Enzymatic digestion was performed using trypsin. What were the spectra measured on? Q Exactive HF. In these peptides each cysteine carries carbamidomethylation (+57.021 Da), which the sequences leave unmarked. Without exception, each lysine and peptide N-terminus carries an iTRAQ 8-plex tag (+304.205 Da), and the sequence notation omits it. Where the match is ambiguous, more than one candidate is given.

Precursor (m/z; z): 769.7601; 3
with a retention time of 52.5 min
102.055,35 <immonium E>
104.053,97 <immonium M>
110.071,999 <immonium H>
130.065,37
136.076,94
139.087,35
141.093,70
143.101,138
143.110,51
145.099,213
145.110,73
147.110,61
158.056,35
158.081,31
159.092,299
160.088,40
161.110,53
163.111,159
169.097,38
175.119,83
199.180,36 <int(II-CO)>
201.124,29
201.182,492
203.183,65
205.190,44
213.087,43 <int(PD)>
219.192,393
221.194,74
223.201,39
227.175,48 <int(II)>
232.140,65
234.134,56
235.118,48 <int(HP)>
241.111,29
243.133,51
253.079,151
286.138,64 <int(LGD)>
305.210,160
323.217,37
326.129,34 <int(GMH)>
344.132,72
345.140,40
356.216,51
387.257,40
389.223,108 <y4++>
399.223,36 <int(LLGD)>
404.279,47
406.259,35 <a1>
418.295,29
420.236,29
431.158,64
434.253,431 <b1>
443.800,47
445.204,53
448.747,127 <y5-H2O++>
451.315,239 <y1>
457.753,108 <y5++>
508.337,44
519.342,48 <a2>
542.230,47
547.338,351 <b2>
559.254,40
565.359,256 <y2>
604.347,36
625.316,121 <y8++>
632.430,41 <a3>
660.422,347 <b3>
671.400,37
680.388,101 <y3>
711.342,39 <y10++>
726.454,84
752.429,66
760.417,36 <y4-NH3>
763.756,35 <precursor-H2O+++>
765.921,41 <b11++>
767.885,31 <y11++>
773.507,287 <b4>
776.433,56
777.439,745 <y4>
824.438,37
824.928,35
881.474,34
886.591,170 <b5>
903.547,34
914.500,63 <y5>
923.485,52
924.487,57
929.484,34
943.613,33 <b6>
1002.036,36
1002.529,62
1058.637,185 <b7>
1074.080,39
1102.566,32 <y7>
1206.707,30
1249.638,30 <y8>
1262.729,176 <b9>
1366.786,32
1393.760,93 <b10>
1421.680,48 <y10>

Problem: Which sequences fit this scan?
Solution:
1. EIILLGDFGMHPDNK - confident

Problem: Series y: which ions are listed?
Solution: y1, y2, y3, y4, y5, y7, y8, y10 and y11.

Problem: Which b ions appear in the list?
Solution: b1, b2, b3, b4, b5, b6, b7, b9, b10 and b11.

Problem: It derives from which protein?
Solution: Endonuclease/exonuclease/phosphatase family domain-containing protein 1 (C7M84_006576, A0A423TEJ8), residues 513 to 527.